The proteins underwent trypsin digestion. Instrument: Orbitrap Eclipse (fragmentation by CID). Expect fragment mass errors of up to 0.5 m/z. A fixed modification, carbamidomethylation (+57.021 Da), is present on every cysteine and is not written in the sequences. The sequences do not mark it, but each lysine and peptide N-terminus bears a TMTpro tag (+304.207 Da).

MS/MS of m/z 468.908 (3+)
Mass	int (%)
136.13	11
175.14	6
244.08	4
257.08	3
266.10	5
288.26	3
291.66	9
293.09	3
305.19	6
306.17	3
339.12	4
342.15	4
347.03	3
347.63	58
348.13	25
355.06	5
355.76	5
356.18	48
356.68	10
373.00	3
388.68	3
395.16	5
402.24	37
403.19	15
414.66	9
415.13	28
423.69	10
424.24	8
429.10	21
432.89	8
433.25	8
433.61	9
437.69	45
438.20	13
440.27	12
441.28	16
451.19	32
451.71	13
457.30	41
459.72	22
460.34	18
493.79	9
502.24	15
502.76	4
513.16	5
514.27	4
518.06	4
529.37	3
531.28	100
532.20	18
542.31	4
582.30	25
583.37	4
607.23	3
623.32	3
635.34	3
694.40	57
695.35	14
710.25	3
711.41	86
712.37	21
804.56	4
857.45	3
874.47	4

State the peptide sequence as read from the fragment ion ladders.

A neutral mass of 1403.702 Da follows from the precursor at m/z 468.908 with charge 3+.

y series, read from the C-terminus, starting from water plus a proton (19.018):
y1 175.14: +156.12 = R
y2 288.26: +113.12 = L/I
y3 402.24: +113.98 = N
y4 531.28: +129.04 = E
y5 694.40: +163.12 = Y
Spacing between the final y ion and MH+: 710.31 = a gap, left open

The b ladder begins at 1.007 (a proton) and is read from the N-terminus:
b2 582.30: +581.29 = tentatively N + Y, after taking off the terminal +304.21, order unknown
b3 711.41: +129.11 = E
b4 874.47: +163.06 = Y

The steps fix <gap 581.29>EYENLR, where a mass stands for residues that they leave open. L = Leu or Ile.

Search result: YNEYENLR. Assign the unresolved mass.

581.29 Da is [TMTpro]-YN, whose residues add up to 581.313.
The whole peptide comes to 1403.701 Da, against 1403.702 measured.

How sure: secure
Identified fragments:
136.13 → imm. Y
175.14 → y1
266.10 → y4++
288.26 → y2
291.66 → b2++
347.63 → y5++
356.18 → b3++
402.24 → y3
437.69 → b4++
440.27 → a1
460.34 → y7-H2O++
502.24 → b5++
531.28 → y4
532.20 → y4 isotope
582.30 → b2
583.37 → b2 isotope
694.40 → y5
695.35 → y5 isotope
711.41 → b3
712.37 → b3 isotope
874.47 → b4